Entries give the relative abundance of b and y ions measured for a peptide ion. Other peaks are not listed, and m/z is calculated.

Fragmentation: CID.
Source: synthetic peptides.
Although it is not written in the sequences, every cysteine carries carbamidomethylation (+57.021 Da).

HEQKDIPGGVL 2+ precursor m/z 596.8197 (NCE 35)
531.272=1.00 "b10²⁺"
751.373=0.54 "b6"
442.266=0.49 "y5"
926.531=0.14 "y9"
555.350=0.12 "y6"
267.109=0.08 "b2"
481.738=0.08 "b9²⁺"
638.289=0.07 "b5"
1055.573=0.07 "y10"
523.262=0.06 "b4"
424.717=0.04 "b7²⁺"
798.472=0.03 "y8"
231.170=0.02 "y2"
345.213=0.02 "y4"
395.167=0.02 "b3"
848.426=0.02 "b7"
905.448=0.02 "b8"
962.469=0.02 "b9"
453.227=0.01 "b8²⁺"
463.769=0.01 "y9²⁺"

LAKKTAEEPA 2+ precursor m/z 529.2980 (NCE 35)
871.488=1.00 "b8"
187.108=0.44 "y2"
472.756=0.34 "y9²⁺"
437.237=0.31 "y8²⁺"
484.774=0.30 "b9²⁺"
745.373=0.25 "y7"
873.468=0.24 "y8"
742.446=0.19 "b7"
613.403=0.12 "b6"
436.248=0.05 "b8²⁺"
617.278=0.04 "y6"
185.128=0.03 "b2"
371.727=0.03 "b7²⁺"
307.205=0.02 "b6²⁺"
316.150=0.02 "y3"
313.223=0.01 "b3"
373.190=0.01 "y7²⁺"
445.193=0.01 "y4"

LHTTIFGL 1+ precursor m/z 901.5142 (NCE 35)
770.420=1.00 "b7"
566.330=0.68 "b5"
713.398=0.56 "b6"
788.430=0.27 "y7"
453.246=0.10 "b4"
651.371=0.10 "y6"
336.192=0.05 "y3"
352.198=0.05 "b3"
449.276=0.05 "y4"
550.324=0.03 "y5"

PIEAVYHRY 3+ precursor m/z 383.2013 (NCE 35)
469.230=1.00 "y7²⁺"
525.772=0.94 "y8²⁺"
182.081=0.67 "y1"
475.241=0.53 "y3"
319.656=0.30 "y4²⁺"
638.305=0.28 "y4"
338.182=0.27 "y2"
483.761=0.24 "b8²⁺"
411.224=0.23 "b4"
510.292=0.22 "b5"
369.190=0.20 "y5²⁺"
404.709=0.19 "y6²⁺"
340.187=0.17 "b3"
211.144=0.15 "b2"
238.124=0.14 "y3²⁺"
405.711=0.07 "b7²⁺"
737.373=0.04 "y5"
808.410=0.04 "y6"
673.356=0.02 "b6"

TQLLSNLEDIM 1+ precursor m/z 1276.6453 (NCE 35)
1127.594=1.00 "b10"
1014.510=0.31 "b9"
899.483=0.10 "b8"
770.441=0.08 "b7"
1047.539=0.06 "y9"
821.371=0.03 "y7"
657.357=0.02 "b6"
734.339=0.02 "y6"
934.455=0.02 "y8"
543.314=0.01 "b5"

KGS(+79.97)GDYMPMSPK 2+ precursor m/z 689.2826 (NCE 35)
559.291=1.00 "y5"
819.274=0.54 "b7"
853.395=0.41 "y7"
525.170=0.35 "b5"
1025.443=0.30 "y9"
331.198=0.25 "y3"
244.166=0.19 "y2"
625.235=0.19 "y11²⁺"
427.201=0.16 "y7²⁺"
1134.400=0.14 "b10"
1047.368=0.13 "b9"
462.238=0.08 "y4"
353.122=0.07 "b3"
616.230=0.07 "b11²⁺"
968.422=0.06 "y8"
1192.441=0.06 "y10"
1249.463=0.06 "y11"
410.144=0.04 "b4"
567.703=0.04 "b10²⁺"
596.724=0.03 "y10²⁺"
524.187=0.02 "b9²⁺"
1231.452=0.02 "b11"
690.331=0.01 "y6"
916.327=0.01 "b8"

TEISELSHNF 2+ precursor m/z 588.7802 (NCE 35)
946.463=1.00 "y8"
833.379=0.89 "y7"
231.098=0.67 "b2"
504.220=0.52 "y4"
506.241=0.43 "b9²⁺"
617.304=0.36 "y5"
344.182=0.28 "b3"
417.188=0.27 "y3"
673.340=0.26 "b6"
560.256=0.25 "b5"
746.347=0.25 "y6"
1011.474=0.22 "b9"
473.735=0.21 "y8²⁺"
897.431=0.19 "b8"
760.372=0.13 "b7"
431.214=0.11 "b4"
280.129=0.08 "y2"
449.219=0.08 "b8²⁺"
166.086=0.02 "y1"
373.677=0.02 "y6²⁺"
538.256=0.02 "y9²⁺"

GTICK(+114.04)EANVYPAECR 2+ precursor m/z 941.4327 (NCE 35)
632.282=1.00 "y5"
795.345=0.72 "y6"
1250.583=0.53 "b10"
1087.520=0.30 "b9"
1008.457=0.14 "y8"
1079.494=0.13 "y9"
894.414=0.11 "y7"
1208.536=0.10 "y10"
335.150=0.08 "y2"
805.856=0.08 "y12²⁺"
874.409=0.07 "b7"
803.372=0.06 "b6"
674.329=0.04 "b5"
862.398=0.04 "y13²⁺"
988.452=0.04 "b8"
1547.716=0.04 "b13"
464.192=0.03 "y3"
535.229=0.02 "y4"
1418.673=0.02 "b12"
1450.674=0.02 "y11"
1707.746=0.02 "b14"
725.841=0.01 "y11²⁺"
912.922=0.01 "y14²⁺"

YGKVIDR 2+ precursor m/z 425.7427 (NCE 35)
502.298=1.00 "y4"
403.230=0.78 "y3"
315.700=0.44 "y5²⁺"
344.211=0.35 "y6²⁺"
448.255=0.31 "b4"
175.119=0.29 "y1"
676.366=0.18 "b6"
349.187=0.17 "b3"
687.415=0.15 "y6"
630.393=0.13 "y5"
290.146=0.09 "y2"
561.340=0.06 "b5"
221.092=0.04 "b2"

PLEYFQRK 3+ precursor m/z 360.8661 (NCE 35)
492.269=1.00 "y7²⁺"
435.727=0.52 "y6²⁺"
371.206=0.19 "y5²⁺"
431.272=0.11 "y3"
503.250=0.08 "b4"
211.144=0.07 "b2"
340.187=0.06 "b3"
303.214=0.05 "y2"
578.341=0.05 "y4"
741.404=0.05 "y5"
289.674=0.03 "y4²⁺"
147.113=0.02 "y1"
467.743=0.02 "b7²⁺"